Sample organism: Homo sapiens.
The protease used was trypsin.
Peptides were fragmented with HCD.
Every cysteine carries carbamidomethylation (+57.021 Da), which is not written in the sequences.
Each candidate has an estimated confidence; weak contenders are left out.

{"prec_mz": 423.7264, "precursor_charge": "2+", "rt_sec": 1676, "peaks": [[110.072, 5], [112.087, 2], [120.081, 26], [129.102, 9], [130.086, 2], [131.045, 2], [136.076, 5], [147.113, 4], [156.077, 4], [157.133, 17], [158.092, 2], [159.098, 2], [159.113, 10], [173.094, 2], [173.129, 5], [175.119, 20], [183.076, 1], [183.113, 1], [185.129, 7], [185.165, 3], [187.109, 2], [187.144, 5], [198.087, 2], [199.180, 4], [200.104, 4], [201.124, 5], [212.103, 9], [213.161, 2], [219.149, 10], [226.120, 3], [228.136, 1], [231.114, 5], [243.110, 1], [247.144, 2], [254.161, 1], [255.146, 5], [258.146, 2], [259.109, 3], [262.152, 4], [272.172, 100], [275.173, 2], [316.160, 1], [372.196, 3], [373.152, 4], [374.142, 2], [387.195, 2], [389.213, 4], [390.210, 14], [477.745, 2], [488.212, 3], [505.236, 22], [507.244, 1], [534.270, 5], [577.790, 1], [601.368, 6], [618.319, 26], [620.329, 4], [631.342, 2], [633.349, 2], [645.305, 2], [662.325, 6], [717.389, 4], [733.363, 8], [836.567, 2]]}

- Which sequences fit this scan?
  LAQFDPR
Confidence in the match: 99%
Other contenders: none

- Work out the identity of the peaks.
  112.087,Imm-R-NH3
120.081,Imm-F
157.133,a2
158.092,y1-NH3
175.119,y1
185.129,b2
200.104,int AQ
254.161,y2-H2O
255.146,y2-NH3
272.172,y2
387.195,y3
488.212,int QFDP
534.270,y4
645.305,y5-NH3
662.325,y5
733.363,y6

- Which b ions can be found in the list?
  b2.